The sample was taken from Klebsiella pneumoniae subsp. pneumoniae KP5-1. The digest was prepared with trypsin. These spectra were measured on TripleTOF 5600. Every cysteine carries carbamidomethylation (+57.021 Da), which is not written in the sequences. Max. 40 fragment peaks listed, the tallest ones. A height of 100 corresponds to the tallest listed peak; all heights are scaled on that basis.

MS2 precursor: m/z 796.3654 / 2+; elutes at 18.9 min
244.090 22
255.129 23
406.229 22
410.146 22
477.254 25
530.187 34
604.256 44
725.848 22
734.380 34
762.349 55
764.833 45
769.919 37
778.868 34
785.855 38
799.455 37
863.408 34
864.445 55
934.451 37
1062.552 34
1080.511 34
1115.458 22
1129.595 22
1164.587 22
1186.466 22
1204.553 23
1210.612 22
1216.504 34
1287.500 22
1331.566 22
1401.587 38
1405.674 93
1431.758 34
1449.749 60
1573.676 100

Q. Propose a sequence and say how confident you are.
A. ADGNGDKAEAWATSAK
Probability: 99%

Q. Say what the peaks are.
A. 406.229 y4, 477.254 y5 +A, 734.380 y7 +AW, 863.408 y8 +E, 934.451 y9 +A, 1062.552 y10 +K, 1405.674 y14, 244.090 b3 +ADG, 530.187 b6 +NGD, 1115.458 b11, 1186.466 b12 +A, 1287.500 b13 +T, 1331.566 y13-NH3

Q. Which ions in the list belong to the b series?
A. b3, b6, b11, b12 and b13.